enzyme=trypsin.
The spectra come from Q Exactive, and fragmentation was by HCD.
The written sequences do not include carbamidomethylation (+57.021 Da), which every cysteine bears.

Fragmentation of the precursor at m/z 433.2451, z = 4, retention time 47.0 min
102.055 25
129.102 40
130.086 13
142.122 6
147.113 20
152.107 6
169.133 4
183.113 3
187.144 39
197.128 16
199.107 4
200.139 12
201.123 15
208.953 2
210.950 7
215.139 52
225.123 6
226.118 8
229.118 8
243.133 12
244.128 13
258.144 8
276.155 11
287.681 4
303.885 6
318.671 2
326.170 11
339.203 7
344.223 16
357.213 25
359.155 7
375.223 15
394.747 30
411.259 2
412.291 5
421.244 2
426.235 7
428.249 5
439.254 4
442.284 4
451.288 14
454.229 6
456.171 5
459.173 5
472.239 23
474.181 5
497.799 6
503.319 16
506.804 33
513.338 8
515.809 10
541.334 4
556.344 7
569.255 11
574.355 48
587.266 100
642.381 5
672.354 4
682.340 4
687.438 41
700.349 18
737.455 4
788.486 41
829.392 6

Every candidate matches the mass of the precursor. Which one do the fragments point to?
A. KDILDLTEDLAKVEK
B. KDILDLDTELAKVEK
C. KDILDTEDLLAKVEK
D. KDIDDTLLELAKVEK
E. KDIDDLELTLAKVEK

The peptide is KDIDDLELTLAKVEK (E). Matched b and y fragment ions: 10 for A, 10 for B, 10 for C, 12 for D and 18 for E.

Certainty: 99%
Peak annotations: 102.055 (imm. E), 129.102 (y1-H2O+), 130.086 (y1-NH3+), 147.113 (y1+), 187.144 (internal LT-CO), 197.128 (internal LT-H2O), 200.139 (internal AK), 201.123 (internal DI-CO), 215.139 (internal LT), 225.123 (internal LE-H2O), 226.118 (b2-H2O+), 229.118 (internal DI), 243.133 (internal LE), 244.128 (b2+), 258.144 (y2-H2O+), 276.155 (y2+), 287.681 (y5++), 339.203 (b3-H2O+), 344.223 (y6++), 357.213 (b3+), 375.223 (y3+), 394.747 (y7++), 412.291 (internal LAKV), 428.249 (internal AKVE), 442.284 (y8-H2O++), 451.288 (y8++), 454.229 (b4-H2O+), 459.173 (internal DIDD), 472.239 (b4+), 503.319 (y4+), 506.804 (y9-H2O++), 515.809 (y9++), 556.344 (y5-H2O+), 569.255 (b5-H2O+), 574.355 (y5+), 587.266 (b5+), 672.354 (a6+), 682.340 (b6-H2O+), 687.438 (y6+), 700.349 (b6+), 788.486 (y7+), 829.392 (b7+)